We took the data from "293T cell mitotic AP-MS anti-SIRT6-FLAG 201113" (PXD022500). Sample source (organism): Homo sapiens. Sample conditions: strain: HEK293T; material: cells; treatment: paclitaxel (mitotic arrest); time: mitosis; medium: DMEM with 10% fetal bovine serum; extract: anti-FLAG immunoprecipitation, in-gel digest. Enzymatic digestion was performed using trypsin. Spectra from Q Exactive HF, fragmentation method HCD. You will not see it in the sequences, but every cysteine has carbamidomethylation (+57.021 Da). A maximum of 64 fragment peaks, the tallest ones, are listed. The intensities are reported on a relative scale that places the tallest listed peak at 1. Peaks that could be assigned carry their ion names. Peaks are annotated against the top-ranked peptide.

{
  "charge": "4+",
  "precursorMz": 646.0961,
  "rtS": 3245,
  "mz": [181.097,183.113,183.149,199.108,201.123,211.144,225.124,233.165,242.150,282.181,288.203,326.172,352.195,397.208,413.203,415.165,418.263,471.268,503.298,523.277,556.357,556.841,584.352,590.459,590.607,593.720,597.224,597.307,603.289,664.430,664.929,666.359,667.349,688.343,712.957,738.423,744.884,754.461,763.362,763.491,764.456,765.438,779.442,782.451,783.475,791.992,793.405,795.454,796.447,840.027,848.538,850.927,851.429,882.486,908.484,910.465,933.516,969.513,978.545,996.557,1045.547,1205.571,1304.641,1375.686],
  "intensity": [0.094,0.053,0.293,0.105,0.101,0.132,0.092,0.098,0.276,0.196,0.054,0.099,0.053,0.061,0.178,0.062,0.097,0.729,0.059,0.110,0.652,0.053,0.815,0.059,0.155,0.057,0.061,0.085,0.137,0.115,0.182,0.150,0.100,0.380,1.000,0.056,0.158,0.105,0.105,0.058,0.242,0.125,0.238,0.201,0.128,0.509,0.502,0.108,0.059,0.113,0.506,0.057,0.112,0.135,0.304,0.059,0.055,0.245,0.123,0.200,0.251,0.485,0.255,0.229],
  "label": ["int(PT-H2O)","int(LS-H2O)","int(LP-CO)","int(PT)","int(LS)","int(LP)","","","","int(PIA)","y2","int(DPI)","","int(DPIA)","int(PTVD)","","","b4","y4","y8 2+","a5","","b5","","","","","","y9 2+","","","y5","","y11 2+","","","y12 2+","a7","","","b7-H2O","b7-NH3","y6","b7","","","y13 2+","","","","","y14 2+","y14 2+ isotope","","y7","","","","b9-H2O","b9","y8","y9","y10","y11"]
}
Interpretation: RLSNLPTVDPIAVCHELYNTIR [almost certain, 99%]
Modified residues: only the fixed ones | Chemical formula: C113H185N33O34S | Precursor error: +2.7 ppm | Bond coverage: 15 of 21 | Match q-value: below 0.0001 | Protein match: Protein polybromo-1 (PBRM1, Q86U86) | Residues: 37-58 | Protein's organism: Homo sapiens | Observed mass: 2580.355 Da